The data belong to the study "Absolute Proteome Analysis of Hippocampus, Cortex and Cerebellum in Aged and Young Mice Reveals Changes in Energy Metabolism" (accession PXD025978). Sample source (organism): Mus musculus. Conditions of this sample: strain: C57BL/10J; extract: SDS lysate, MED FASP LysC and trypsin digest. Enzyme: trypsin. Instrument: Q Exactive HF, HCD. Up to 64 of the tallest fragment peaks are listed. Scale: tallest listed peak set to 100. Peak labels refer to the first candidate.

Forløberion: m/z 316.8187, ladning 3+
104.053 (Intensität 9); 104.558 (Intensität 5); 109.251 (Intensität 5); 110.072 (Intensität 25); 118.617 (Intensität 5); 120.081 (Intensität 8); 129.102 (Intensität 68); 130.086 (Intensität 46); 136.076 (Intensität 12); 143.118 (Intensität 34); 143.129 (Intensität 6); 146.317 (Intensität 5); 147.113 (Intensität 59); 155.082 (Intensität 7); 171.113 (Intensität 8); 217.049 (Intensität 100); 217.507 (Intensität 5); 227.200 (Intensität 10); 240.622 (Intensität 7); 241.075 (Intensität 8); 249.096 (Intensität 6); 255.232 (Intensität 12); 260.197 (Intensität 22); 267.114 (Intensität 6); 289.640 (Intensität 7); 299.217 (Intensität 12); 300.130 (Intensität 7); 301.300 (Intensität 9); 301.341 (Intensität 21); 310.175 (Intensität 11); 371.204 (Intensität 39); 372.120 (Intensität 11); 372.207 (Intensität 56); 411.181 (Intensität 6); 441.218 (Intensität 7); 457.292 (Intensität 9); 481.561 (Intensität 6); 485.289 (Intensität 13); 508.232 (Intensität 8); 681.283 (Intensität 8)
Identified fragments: 104.053 (Imm-M) | 110.072 (Imm-H) | 129.102 (y1-H2O) | 130.086 (y1-NH3) | 136.076 (Imm-Y) | 147.113 (y1) | 155.082 (b2) | 289.640 (y4++) | 310.175 (y2) | 411.181 (internal GLCH) | 441.218 (y3) | 508.232 (b5) | 681.283 (y5)
What it could be:
- PGLCHMYK 0.99
Theoretical neutral mass: 947.4357 Da | Precursor mass error: -1.5 ppm | Share of listed intensity explained: 39% | From protein: Isoform 4 of Myelin basic protein (Mbp, P04370-4) | Location: 76-83 | Organism: Mus musculus